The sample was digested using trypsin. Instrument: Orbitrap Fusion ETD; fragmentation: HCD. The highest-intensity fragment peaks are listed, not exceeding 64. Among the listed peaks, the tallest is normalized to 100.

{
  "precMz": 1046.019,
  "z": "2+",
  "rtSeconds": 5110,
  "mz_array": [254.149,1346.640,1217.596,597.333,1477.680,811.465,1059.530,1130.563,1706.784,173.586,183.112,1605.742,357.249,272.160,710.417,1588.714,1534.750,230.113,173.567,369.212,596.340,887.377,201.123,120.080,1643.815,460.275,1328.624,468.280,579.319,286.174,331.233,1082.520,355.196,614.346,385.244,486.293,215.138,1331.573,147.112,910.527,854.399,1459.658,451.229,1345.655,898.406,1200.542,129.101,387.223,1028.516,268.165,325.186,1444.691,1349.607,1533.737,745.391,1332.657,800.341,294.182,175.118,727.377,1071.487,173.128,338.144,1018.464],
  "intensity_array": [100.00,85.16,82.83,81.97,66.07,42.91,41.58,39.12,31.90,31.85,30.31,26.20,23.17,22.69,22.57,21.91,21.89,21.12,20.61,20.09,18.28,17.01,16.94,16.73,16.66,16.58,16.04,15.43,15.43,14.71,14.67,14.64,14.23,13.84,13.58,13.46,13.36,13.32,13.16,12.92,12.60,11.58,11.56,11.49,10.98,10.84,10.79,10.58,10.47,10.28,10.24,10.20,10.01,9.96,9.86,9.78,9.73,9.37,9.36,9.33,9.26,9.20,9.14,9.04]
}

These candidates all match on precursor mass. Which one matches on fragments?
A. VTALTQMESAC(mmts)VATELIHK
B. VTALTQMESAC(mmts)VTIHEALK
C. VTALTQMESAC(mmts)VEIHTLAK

Option B. b and y ions that find a matching peak: 16 for A, 20 for B and 17 for C.

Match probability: 0.99
Matched peaks:
147.11 y1
331.23 y3
460.28 y4
597.33 y5
710.42 y6
811.47 y7
910.53 y8
1059.53 y9
1130.56 y10
1217.60 y11
1346.64 y12
1477.68 y13
1605.74 y14
1706.78 y15
201.12 b2
272.16 b3
385.24 b4
486.29 b5
614.35 b6
745.39 b7
129.10 y1-H2O
579.32 y5-H2O
1328.62 y12-H2O
1459.66 y13-H2O
1588.71 y14-NH3
183.11 b2-H2O
254.15 b3-H2O
468.28 b5-H2O
596.34 b6-H2O
727.38 b7-H2O
173.13 a2
357.25 a4
215.14 int. LT
230.11 int. TQ
268.17 int. TAL-H2O
286.17 int. TAL
338.14 int. HEA
387.22 int. TALT
451.23 int. IHEA